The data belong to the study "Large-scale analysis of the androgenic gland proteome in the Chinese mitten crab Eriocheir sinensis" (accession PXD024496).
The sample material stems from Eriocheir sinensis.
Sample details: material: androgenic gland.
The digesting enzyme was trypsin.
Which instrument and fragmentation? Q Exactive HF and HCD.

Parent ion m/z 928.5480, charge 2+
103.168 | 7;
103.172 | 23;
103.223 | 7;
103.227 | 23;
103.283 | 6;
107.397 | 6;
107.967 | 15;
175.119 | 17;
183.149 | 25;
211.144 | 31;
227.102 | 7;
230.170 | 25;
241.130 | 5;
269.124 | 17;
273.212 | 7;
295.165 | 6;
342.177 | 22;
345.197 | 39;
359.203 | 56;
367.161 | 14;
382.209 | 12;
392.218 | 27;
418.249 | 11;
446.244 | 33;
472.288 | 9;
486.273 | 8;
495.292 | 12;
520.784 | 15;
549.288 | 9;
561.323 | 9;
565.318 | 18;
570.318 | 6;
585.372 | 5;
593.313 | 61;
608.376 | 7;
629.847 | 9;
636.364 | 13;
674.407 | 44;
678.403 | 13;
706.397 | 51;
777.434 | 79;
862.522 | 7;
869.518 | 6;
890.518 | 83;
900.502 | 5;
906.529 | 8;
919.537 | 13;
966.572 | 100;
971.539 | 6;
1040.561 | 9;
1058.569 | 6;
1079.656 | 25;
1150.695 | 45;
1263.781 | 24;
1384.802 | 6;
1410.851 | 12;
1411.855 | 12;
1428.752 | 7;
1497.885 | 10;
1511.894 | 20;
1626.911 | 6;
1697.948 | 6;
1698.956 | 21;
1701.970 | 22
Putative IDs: no peptide assigned
Neutral mass: 1855.081 Da